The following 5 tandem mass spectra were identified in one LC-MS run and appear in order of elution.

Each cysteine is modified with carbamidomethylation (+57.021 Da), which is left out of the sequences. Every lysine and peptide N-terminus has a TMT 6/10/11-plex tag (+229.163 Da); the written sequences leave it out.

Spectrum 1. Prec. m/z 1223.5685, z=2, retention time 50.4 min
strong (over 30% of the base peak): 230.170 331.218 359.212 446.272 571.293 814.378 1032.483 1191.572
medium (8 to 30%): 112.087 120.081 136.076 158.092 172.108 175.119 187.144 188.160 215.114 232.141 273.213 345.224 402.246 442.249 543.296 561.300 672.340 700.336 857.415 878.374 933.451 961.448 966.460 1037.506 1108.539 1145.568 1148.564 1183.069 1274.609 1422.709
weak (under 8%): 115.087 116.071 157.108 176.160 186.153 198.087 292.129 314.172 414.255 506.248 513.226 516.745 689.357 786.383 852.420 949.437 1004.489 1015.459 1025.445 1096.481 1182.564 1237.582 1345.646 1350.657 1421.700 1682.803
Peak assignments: 112.087 is imm. R-NH3 | 120.081 is imm. F | 136.076 is imm. Y | 157.108 is y1-H2O | 158.092 is y1-NH3 | 175.119 is y1 | 215.114 is y2-NH3 | 230.170 is intact tag | 232.141 is y2 | 292.129 is YQ internal | 314.172 is ALE internal | 331.218 is a1 | 345.224 is y3 | 359.212 is b1 | 442.249 is b2-CH4SO | 446.272 is y4 | 506.248 is b2 | 561.300 is y5 | 571.293 is b3-CH4SO | 689.357 is y6 | 700.336 is b4-CH4SO | 814.378 is b5-CH4SO | 852.420 is y7 | 878.374 is b5 | 949.437 is y8-NH3 | 961.448 is b6-CH4SO | 966.460 is y8 | 1025.445 is b6 | 1032.483 is b7-CH4SO | 1037.506 is y9 | 1096.481 is b7 | 1108.539 is y10 | 1145.568 is b8-CH4SO | 1191.572 is p-CH4SO^2+ | 1237.582 is y11 | 1274.609 is b9-CH4SO | 1345.646 is b10-CH4SO | 1350.657 is y12 | 1421.700 is y13 | 1682.803 is y15
Best hit: EM[Oxidation]EENFALEAANYQDTIGR
Match confidence: secure, 99%
Calculated monoisotopic mass: 2445.1321 Da
Explained intensity: 79%
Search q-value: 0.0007
Source protein: Vimentin (Vim, P20152)

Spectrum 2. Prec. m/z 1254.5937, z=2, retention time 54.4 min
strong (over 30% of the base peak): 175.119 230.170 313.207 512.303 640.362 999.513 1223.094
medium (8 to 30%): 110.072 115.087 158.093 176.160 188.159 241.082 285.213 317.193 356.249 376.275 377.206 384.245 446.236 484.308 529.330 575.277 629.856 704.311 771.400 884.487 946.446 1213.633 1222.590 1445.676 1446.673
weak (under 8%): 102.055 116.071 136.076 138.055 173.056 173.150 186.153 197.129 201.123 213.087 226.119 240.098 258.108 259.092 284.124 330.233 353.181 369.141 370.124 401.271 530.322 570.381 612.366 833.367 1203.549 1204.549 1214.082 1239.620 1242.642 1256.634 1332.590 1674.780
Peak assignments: 102.055 is imm. E | 158.093 is y1-NH3 | 175.119 is y1 | 230.170 is intact tag | 317.193 is y3 | 377.206 is b1 | 384.245 is b2-CH4SO | 446.236 is y4 | 512.303 is b3-CH4SO | 575.277 is y5 | 640.362 is b4-CH4SO | 771.400 is b5-CH4SO | 833.367 is y7 | 884.487 is b6-CH4SO | 946.446 is y8 | 999.513 is b7-CH4SO | 1203.549 is y10 | 1222.590 is p-CH4SO^2+ | 1223.094 is p-CH4SO^2+ iso1 | 1332.590 is y11 | 1445.676 is y12 | 1446.673 is y12 iso1
Best hit: M[Oxidation]AQQMLDLEEQLEEEEAAR
Match confidence: probable, 95%
Calculated monoisotopic mass: 2507.1723 Da
Explained intensity: 61%
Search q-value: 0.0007
Source protein: Myosin-11 (Myh11, O08638)

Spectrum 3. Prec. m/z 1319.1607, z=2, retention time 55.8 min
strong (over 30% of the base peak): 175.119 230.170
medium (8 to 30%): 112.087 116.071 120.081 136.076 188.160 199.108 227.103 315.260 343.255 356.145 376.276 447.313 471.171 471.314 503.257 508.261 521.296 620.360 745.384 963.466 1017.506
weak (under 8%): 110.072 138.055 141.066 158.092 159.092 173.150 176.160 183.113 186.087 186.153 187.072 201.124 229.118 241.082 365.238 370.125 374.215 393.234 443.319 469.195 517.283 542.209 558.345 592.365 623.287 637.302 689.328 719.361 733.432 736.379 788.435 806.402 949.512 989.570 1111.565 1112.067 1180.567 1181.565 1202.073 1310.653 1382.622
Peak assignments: 112.087 is imm. R-NH3 | 136.076 is imm. Y | 158.092 is y1-NH3 | 175.119 is y1 | 230.170 is intact tag | 315.260 is a1 | 343.255 is b1 | 374.215 is y3 | 443.319 is a2 | 471.314 is b2 | 503.257 is y4 | 558.345 is b3 | 745.384 is y6 | 788.435 is b5 | 1017.506 is b7 | 1180.567 is b8 | 1310.653 is p-NH3^2+
Best hit: LQSTENDYINASLVDIEEAQR
Match confidence: secure, 99%
Calculated monoisotopic mass: 2636.3132 Da
Explained intensity: 47%
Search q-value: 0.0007
Source protein: Tyrosine-protein phosphatase non-receptor type 2 (Ptpn2, Q06180)

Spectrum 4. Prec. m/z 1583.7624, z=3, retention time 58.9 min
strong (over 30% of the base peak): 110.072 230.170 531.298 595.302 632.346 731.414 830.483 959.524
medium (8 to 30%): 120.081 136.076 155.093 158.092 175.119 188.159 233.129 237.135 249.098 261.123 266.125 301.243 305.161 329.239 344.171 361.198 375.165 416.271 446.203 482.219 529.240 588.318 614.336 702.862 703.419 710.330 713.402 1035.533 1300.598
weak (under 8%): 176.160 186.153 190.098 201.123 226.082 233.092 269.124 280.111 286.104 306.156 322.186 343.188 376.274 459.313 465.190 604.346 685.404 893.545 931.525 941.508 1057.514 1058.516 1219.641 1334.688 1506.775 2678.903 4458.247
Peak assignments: 110.072 is imm. H | 120.081 is imm. F | 136.076 is imm. Y | 158.092 is y1-NH3 | 175.119 is y1 | 201.123 is TV internal | 230.170 is intact tag | 233.129 is PY-CO internal | 237.135 is VH internal | 261.123 is PY internal | 266.125 is HQ internal | 301.243 is a1 | 305.161 is y2-NH3 | 322.186 is y2 | 329.239 is b1 | 375.165 is PYN internal | 416.271 is b2 | 446.203 is PYNA internal | 465.190 is y3-NH3 | 482.219 is y3 | 531.298 is b3 | 595.302 is y4 | 604.346 is a4 | 614.336 is b4-H2O | 632.346 is b4 | 703.419 is a5 | 710.330 is y5 | 713.402 is b5-H2O | 731.414 is b5 | 830.483 is b6 | 931.525 is a7 | 941.508 is b7-H2O | 959.524 is b7 | 1035.533 is b17^2+ | 1057.514 is y8 | 1058.516 is y8 iso1 | 1219.641 is b9 | 1300.598 is y10
Best hit: VSDTVVEPYNATLSVHQLVENTDETYSIDNEALYDICFR
Match confidence: probable, 90%
Calculated monoisotopic mass: 4748.2643 Da
Explained intensity: 86%
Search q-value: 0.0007
Source protein: Tubulin beta-2A chain (Tubb2a, Q7TMM9)

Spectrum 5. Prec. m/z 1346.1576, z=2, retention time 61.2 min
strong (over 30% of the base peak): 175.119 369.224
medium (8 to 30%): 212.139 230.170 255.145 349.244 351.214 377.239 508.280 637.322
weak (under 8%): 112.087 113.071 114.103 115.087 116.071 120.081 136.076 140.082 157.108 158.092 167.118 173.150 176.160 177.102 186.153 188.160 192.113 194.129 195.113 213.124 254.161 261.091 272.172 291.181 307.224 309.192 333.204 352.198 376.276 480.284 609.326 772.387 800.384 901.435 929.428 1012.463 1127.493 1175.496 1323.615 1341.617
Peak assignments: 112.087 is imm. R-NH3 | 120.081 is imm. F | 136.076 is imm. Y | 157.108 is y1-H2O | 158.092 is y1-NH3 | 167.118 is PP-CO internal | 175.119 is y1 | 195.113 is PP internal | 230.170 is intact tag | 254.161 is y2-H2O | 255.145 is y2-NH3 | 261.091 is ME internal | 272.172 is y2 | 349.244 is a1 | 351.214 is y3-H2O | 352.198 is y3-NH3 | 369.224 is y3 | 377.239 is b1 | 480.284 is a2 | 508.280 is b2 | 609.326 is a3 | 637.322 is b3 | 772.387 is a4 | 800.384 is b4 | 901.435 is a5 | 929.428 is b5 | 1175.496 is b7
Best hit: FMEYEMDLTFVGVVGM[Oxidation]LDPPR
Match confidence: probable, 85%
Other candidates: FMEYEM[Oxidation]DLTFVGVVGMLDPPR, outside chance, 5%
Calculated monoisotopic mass: 2690.2997 Da
Explained intensity: 84%
Source protein: Sarcoplasmic/endoplasmic reticulum calcium ATPase 1 (Atp2a1, Q8R429)

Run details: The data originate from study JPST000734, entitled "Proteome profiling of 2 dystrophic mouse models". organism=Mus musculus. Sample details: strain: C57BL/6 background; material: tibialis anterior muscle; health: mixed: healthy and Duchenne muscular dystrophy models; multiplexed genotypes: wild type, mdx, mdx52 (3 mice each); fraction: IEF fraction 07. Cleavage enzyme: trypsin. MS/MS on Q Exactive, fragmentation by HCD.